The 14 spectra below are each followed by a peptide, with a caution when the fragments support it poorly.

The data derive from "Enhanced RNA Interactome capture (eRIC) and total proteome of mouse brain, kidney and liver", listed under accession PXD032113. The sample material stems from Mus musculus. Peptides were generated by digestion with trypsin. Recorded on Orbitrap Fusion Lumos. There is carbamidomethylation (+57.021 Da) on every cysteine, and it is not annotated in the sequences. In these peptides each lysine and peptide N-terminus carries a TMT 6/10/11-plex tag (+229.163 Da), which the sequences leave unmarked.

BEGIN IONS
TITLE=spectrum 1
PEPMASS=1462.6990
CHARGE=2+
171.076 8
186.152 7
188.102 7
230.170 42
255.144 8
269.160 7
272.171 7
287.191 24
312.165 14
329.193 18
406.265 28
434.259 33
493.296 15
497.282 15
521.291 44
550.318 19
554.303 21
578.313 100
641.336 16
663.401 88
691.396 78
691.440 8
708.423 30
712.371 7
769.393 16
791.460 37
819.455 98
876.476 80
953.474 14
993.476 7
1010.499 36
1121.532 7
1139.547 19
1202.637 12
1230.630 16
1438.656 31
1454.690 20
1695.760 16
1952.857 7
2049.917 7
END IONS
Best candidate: no peptide assigned

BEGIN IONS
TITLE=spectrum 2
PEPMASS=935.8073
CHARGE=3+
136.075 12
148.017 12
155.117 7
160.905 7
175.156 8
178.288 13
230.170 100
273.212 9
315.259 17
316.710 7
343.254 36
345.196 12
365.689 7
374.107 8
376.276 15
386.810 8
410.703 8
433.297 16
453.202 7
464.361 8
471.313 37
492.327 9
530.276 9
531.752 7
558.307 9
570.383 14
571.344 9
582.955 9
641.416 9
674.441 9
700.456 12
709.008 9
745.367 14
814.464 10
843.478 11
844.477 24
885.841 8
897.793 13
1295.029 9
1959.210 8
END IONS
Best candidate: no reliable match

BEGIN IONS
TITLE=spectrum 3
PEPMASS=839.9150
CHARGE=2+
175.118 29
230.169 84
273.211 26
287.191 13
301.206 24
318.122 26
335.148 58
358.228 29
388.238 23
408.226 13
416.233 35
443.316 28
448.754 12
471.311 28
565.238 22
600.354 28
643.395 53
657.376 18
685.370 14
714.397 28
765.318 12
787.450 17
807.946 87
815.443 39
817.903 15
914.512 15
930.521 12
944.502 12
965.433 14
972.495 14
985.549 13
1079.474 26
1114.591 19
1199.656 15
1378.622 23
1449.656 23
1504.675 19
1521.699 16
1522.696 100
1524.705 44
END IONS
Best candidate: AGLENTVAETECR (firm)
Mass error: -2.4 ppm | Cleavages seen: 11 of 12 | Order not shown by the fragments: T10-E11
Fragment annotation: y1 (175.118), tag ion (230.169), a1 (273.211), b1 (301.206), y2-17 (318.122), y2 (335.148), b2 (358.228), a3 (443.316), b3 (471.311), y4 (565.238), b4 (600.354), b5 (714.397), y6 (765.318), a6 (787.450), b6 (815.443), b7 (914.512), y8 (965.433), b8 (985.549), y9 (1079.474), b9 (1114.591), y12 (1378.622)

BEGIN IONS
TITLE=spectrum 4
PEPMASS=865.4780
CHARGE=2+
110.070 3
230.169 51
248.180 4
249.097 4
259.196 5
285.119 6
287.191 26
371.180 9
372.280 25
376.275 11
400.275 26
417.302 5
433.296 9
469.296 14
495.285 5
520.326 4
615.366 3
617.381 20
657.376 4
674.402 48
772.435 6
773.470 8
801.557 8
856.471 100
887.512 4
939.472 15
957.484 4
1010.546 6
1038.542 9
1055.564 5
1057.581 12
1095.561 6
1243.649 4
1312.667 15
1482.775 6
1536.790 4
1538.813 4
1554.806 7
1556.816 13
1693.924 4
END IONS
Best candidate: no reliable match

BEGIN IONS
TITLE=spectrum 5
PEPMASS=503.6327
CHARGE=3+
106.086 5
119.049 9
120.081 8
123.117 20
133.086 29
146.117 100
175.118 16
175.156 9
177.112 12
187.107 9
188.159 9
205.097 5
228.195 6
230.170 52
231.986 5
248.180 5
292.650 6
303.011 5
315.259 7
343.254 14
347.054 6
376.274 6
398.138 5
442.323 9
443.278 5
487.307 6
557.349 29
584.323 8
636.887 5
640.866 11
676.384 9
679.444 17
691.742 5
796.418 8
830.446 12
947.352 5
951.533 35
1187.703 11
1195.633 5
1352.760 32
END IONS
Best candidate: LVDTGDKFR (good)
Mass error: -0.1 ppm | Cleavages seen: 6 of 8 | Protein's organism: Mus musculus | Order not shown by the fragments: T4-D6
Fragment annotation: F immonium (120.081), y1 (175.118), tag ion (230.170), a1 (315.259), b1 (343.254), b2 (442.323), b3 (557.349), y3 (679.444), b6 (830.446), b7 (1187.703)

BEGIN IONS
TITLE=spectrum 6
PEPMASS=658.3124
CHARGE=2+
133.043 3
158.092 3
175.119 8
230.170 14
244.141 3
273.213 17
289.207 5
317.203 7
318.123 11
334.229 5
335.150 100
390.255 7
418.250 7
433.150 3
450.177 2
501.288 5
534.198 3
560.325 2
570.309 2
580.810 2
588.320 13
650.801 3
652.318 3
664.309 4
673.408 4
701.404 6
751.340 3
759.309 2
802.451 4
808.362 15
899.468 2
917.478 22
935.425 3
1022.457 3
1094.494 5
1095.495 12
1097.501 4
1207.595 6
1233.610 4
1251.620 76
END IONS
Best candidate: no peptide assigned

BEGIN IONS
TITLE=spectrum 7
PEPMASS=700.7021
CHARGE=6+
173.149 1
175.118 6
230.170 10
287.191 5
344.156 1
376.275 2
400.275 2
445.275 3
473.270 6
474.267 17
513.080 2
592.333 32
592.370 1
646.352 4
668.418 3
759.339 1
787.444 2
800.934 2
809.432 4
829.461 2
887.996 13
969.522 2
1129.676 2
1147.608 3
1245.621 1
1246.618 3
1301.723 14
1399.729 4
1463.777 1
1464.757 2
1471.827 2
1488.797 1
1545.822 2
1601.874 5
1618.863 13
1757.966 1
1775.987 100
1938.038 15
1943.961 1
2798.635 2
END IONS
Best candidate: no reliable match

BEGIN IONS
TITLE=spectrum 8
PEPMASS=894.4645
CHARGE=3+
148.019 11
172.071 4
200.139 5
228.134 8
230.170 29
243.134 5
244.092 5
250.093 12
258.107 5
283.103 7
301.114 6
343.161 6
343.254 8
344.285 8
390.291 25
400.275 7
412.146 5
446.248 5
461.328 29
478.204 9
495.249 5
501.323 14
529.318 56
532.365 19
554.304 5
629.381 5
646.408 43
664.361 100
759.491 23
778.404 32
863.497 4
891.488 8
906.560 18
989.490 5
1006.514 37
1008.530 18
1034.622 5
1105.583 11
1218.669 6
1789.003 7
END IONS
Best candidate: no confident match

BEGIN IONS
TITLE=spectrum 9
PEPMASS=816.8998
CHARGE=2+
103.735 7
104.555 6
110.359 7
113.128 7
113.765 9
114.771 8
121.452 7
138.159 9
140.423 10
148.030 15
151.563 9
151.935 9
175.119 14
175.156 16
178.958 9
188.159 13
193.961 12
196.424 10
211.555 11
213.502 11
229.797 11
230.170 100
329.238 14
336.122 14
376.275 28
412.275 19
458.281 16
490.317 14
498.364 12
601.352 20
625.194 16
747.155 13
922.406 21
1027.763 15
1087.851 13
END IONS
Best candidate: no confident match

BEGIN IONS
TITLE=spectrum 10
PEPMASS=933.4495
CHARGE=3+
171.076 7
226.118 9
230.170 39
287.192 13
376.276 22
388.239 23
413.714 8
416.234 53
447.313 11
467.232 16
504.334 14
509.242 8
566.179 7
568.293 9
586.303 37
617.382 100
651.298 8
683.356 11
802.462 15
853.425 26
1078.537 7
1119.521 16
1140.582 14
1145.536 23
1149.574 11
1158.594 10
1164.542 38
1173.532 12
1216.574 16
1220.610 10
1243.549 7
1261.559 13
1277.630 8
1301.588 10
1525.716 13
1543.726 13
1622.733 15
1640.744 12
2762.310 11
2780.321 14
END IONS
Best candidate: no confident match

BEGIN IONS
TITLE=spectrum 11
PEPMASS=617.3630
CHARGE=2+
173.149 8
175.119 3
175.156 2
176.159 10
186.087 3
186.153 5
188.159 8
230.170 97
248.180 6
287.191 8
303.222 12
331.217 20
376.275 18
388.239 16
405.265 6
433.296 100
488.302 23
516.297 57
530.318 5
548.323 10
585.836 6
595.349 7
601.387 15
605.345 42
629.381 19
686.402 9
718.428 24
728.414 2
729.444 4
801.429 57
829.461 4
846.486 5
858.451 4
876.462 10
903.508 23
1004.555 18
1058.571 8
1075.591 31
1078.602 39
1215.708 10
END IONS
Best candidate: not identified

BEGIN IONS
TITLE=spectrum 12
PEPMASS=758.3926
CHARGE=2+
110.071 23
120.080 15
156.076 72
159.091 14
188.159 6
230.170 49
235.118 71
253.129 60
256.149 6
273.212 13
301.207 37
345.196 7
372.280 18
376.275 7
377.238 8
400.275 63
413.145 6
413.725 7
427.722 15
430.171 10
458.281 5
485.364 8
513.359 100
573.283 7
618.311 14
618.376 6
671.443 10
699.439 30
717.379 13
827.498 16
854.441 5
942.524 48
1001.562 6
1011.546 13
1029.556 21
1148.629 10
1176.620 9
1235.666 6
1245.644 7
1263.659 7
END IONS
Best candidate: unknown

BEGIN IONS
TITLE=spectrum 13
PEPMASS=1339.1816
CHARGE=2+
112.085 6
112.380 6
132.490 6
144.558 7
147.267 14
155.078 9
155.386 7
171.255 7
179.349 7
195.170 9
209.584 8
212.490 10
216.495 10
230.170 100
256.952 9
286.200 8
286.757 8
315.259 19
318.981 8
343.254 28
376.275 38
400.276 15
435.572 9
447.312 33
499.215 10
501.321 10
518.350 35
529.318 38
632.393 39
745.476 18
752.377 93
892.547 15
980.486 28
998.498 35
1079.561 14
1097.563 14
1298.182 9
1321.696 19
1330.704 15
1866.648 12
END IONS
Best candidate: none found

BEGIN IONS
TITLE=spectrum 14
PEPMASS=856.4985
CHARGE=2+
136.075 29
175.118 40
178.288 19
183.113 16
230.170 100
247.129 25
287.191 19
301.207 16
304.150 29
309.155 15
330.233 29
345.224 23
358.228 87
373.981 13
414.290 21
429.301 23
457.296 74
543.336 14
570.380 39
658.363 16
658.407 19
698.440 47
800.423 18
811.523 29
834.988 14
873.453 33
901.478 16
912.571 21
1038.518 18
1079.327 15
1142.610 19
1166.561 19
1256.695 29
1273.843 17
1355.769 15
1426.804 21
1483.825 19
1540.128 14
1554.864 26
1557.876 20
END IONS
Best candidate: no peptide assigned